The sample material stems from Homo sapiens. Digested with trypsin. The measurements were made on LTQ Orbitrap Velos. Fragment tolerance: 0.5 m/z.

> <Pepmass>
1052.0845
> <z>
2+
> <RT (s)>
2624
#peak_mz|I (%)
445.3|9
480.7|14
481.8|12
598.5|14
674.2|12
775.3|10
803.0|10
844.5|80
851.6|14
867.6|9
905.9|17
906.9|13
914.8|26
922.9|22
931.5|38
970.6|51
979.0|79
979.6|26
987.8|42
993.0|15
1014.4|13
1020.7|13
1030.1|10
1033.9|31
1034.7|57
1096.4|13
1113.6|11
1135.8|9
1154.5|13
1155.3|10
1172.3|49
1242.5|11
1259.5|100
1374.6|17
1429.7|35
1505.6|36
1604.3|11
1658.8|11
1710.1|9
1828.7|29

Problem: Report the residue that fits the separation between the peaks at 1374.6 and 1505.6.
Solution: The observed gap, 131.0, agrees with the residue mass of methionine (M), 131.0.

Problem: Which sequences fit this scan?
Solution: KLKEVMDSLKQETQGLQK - 99%

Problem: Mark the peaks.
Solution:
y4 445.3
b5 598.5
y6 674.2
y14 2+ or y7 803.0
b7 844.5
y15 2+ 867.6
b16 2+ 914.8
b17 2+ or y17-H2O 2+ 979.0
y17 2+ 987.8
b10-H2O or y10-H2O 1154.5
y10 1172.3
y11-NH3 1242.5
y11 1259.5
y12 1374.6
b12 1429.7
y13 1505.6
b14 1658.8
b16 1828.7